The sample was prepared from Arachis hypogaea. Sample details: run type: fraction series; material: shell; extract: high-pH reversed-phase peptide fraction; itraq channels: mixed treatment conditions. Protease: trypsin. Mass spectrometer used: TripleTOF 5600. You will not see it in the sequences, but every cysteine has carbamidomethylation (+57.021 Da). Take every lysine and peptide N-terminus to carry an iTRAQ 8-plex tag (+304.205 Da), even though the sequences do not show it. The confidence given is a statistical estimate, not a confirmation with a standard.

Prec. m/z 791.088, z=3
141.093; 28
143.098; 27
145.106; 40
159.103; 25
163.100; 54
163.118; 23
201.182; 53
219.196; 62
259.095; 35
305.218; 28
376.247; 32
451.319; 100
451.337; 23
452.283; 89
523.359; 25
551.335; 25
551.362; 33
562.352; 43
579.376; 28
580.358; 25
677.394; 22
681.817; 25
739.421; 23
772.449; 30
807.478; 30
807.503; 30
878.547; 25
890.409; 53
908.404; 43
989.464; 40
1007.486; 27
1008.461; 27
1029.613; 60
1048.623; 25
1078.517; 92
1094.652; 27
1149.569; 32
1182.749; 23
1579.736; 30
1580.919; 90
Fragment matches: 451.319 y1 +K, 579.376 y2 +Q, 807.478 y4 +DL, 1048.623 y7 +GLA, 908.404 b5, 1007.486 b6 +V, 1078.517 b7 +A, 1149.569 b8 +A, 562.352 y2-NH3, 890.409 b5-H2O, 989.464 b6-H2O
Peptide candidates:
  EEEESVAASSGLADLQK (prob. 99%)
Calculated mass: 2370.2376 Da
Bonds covered: 8 of 16
Organism: Arachis hypogaea
Measured neutral mass: 2370.242 Da
Residues the ladder does not order: E1-S5, G11-A13, D14-L15